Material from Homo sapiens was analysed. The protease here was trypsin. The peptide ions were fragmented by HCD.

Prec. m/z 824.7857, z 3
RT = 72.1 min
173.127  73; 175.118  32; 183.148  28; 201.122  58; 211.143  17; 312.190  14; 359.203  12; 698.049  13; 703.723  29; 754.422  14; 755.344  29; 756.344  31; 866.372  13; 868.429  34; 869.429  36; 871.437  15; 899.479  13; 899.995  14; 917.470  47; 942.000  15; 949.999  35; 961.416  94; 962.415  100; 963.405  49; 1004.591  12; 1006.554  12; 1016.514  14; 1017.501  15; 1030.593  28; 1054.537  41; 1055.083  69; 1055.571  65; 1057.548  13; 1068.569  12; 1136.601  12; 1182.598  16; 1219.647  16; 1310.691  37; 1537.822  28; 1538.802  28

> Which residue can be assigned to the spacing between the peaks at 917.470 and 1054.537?
Difference 137.067, in line with histidine (H) (residue mass 137.059).

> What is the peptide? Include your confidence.
SLYPLTFIQVKQHYGFVLYR
P(correct): 99%

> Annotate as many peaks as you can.
175.12 = y1, 754.42 = y6, 917.47 = y7, 1054.54 = y8, 1182.60 = y9, 1310.69 = y10, 1537.82 = y12, 899.48 = y14(2+), 950.00 = y15(2+), 1006.55 = y16(2+), 1055.08 = y17(2+), 703.72 = y17(3+), 1136.60 = y18(2+), 201.12 = b2, 173.13 = a2, 312.19 = PLT internal